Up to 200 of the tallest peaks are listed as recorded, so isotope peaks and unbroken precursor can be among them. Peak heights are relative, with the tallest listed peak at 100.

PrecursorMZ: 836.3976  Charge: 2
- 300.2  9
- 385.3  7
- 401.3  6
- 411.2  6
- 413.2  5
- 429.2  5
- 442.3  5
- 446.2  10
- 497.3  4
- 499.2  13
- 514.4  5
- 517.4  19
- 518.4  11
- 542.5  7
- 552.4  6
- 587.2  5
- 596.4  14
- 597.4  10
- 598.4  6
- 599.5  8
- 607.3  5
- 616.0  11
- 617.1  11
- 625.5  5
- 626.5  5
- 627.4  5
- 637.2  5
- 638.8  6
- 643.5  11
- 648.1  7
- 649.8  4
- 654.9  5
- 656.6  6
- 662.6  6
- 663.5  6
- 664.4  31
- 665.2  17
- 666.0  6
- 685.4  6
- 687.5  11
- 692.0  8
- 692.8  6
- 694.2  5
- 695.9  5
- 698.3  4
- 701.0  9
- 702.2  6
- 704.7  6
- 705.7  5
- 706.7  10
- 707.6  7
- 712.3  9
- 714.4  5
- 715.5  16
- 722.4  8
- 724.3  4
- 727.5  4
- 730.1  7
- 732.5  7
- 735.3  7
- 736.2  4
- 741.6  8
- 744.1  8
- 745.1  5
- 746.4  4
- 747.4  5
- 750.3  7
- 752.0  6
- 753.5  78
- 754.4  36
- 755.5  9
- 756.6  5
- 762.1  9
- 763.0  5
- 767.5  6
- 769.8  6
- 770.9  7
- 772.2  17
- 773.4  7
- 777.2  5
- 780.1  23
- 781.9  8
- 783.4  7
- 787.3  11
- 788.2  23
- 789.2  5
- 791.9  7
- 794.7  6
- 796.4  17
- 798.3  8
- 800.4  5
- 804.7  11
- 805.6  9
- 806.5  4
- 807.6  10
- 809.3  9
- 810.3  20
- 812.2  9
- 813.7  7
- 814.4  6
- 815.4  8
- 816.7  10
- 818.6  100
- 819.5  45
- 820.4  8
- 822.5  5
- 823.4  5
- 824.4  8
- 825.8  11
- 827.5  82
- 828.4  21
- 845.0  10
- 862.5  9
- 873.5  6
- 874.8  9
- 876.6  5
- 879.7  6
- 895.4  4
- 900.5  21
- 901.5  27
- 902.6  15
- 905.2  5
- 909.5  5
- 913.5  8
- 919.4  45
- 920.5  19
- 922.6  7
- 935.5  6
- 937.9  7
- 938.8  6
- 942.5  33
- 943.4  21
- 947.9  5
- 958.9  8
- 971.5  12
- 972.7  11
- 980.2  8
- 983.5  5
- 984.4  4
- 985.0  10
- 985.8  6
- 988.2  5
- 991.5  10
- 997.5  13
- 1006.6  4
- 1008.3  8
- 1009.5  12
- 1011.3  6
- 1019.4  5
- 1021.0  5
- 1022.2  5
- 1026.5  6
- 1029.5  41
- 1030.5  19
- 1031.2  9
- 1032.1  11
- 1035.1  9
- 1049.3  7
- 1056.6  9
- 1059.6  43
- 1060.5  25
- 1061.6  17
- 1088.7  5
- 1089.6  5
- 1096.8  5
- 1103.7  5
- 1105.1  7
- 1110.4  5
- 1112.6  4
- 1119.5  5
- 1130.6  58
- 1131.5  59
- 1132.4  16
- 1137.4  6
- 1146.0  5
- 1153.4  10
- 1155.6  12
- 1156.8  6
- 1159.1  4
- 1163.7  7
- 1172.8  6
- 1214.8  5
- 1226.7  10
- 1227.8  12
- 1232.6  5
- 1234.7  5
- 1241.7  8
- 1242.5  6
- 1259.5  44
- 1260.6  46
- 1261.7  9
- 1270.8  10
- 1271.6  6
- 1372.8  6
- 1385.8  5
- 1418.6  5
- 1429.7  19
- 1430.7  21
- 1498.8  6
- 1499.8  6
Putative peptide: IEGLETSDYFDNLR, confident
Chemical formula: C73H110N18O27
Taxon: Ceratopteris richardii
Marked peaks: y4 (517.4), y5 +F (664.4), y7 +DY (942.5), y8 +S (1029.5), y9 +T (1130.6), y10 +E (1259.5), y12 +GL (1429.7), y12 2+ (715.5), y13 2+ +E (780.1), b3 +IEG (300.2), b4 +L (413.2), b10 (1155.6), y4-H2O (499.2), b7-H2O (712.3), a5 (514.4), precursor-H2O 2+ (827.5), y5 iso1 (665.2), y7 iso1 (943.4), y8 iso1 (1030.5), y12 iso1 (1430.7)

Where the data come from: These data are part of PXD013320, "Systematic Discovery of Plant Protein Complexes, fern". The biological material was derived from Ceratopteris richardii. Experimental condition: run type: fraction series; material: frond extract; extract: native extract, size exclusion chromatography. Protein digestion was performed with trypsin. Instrument = Orbitrap Fusion. MS2 resolution: low (0.5 m/z tolerance).